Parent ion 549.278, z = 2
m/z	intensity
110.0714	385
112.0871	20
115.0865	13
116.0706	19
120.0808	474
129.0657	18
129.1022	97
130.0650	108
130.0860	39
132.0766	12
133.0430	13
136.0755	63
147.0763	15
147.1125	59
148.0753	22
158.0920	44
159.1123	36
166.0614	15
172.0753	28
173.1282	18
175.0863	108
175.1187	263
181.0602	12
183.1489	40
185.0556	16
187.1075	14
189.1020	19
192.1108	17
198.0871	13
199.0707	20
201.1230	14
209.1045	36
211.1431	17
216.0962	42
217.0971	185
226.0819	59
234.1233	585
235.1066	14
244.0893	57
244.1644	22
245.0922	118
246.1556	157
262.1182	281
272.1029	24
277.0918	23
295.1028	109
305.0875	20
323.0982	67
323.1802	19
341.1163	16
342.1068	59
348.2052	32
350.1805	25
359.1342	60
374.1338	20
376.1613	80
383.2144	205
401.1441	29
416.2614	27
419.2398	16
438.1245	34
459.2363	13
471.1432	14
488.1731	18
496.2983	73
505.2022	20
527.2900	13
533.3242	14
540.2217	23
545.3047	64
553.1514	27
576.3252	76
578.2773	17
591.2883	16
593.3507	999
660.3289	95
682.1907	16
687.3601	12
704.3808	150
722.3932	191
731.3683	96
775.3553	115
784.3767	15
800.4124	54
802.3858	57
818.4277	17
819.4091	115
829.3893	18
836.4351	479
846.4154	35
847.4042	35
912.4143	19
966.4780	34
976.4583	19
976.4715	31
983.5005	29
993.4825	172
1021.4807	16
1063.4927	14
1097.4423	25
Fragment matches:
ion	m/z
y1	175.1187
y2	246.1556
y3	383.2144
y4	496.2983
y5	593.3507
y6	722.3932
y7	836.4351
y8	983.5005
b2	262.1182
b3	376.1613
b4	505.2022
y1-NH3	158.0920
y5-NH3	576.3252
y6-H2O	704.3808
y7-H2O	818.4277
y7-NH3	819.4091
y8-NH3	966.4780
b2-NH3	245.0922
b3-NH3	359.1342
b4-NH3	488.1731
a2	234.1233
internal PI-CO	183.1489
internal HA	209.1045
internal PI	211.1431
internal PIH	348.2052
internal PIHA	419.2398
immonium H	110.0714
immonium R-NH3	112.0871
immonium F	120.0808
Top hit: NFNEPIHAR
Conf.: near certain
Molecular formula: C48H72N16O14 | Monoisotopic mass: 1096.5414 Da | Bond coverage: 8 of 8 | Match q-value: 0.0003 | Observed mass: 1096.541 Da | Stretches of unproven order: none

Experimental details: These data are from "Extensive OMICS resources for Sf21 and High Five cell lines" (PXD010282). The study's record names Spodoptera frugiperda and Trichoplusia ni. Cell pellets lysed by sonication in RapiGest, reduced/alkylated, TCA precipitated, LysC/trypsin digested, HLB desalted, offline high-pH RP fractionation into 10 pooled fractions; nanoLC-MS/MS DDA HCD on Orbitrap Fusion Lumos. The digestion used trypsin. The peak lists were processed by MaxQuant, which moves fragments of known charge to their 1+ m/z.